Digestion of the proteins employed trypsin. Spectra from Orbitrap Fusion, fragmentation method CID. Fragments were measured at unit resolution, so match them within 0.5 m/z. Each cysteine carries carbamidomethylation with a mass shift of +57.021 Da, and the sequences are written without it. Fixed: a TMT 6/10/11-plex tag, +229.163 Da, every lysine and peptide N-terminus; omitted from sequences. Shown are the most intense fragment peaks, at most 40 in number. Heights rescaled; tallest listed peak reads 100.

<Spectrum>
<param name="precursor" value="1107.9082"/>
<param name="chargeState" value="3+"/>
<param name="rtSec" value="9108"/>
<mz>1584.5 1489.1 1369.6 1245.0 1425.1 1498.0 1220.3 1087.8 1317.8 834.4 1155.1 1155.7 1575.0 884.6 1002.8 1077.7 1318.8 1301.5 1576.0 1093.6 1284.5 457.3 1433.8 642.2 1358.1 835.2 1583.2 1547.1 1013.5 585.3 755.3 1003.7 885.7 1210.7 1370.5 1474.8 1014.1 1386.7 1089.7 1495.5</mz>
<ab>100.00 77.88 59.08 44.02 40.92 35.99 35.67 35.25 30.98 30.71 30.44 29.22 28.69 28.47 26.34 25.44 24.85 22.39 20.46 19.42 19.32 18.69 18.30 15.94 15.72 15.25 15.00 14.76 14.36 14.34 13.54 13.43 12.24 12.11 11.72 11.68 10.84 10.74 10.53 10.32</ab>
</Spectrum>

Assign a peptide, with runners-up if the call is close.
VQQGLEEGTFGVTCLRPDAAEILGAFASR (0.99)

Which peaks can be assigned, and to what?
834.4 → y8
1317.8 → y13
1002.8 → y19++
1155.1 → y22++
1284.5 → y24++
1369.6 → y26++
457.3 → b2
585.3 → b3
642.2 → b4
755.3 → b5
884.6 → b6
1013.5 → b7
1474.8 → b12
1245.0 → b21++
1301.5 → b22++
1358.1 → b23++
1386.7 → b24++
1495.5 → b26++
1210.7 → y23-H2O++
835.2 → y8 isotope
885.7 → b6 isotope